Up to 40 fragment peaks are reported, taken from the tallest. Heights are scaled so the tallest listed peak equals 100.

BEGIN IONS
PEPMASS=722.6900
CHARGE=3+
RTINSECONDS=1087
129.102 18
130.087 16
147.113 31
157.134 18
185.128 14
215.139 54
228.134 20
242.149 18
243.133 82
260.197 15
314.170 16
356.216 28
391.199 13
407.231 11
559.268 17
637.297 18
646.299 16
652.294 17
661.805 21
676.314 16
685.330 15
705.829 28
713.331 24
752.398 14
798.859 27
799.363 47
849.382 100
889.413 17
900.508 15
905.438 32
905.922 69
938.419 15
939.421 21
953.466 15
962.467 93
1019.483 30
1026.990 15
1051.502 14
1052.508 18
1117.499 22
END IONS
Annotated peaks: y1+ 147.11; y10++ 637.30; y11++ 705.83; y13++ 798.86; y14++ 849.38; y15++ 905.92; y16++ 962.47; y17++ 1026.99; b2+ 243.13; b3+ 356.22; b15++ 889.41; y1-H2O+ 129.10; y1-NH3+ 130.09; y16-H2O++ 953.47; a2+ 215.14; y13++ M+1 799.36
Putative peptide: LQ(deam)LLTGEHRPEDEEELEK, 0.99
Monoisotopic mass: 2165.0488 Da | Intensity explained: 60% | Cleavages seen: 9 of 17 | Observed mass: 2165.048 Da | Order not fixed by the main ion series: G6-E7, R9-E15, L16-E17

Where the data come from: The sample is from Homo sapiens. Sample details: run type: fraction series; strain: HEK293; material: cells; fraction: 07. The enzyme used for digestion was trypsin. Fragmentation: HCD.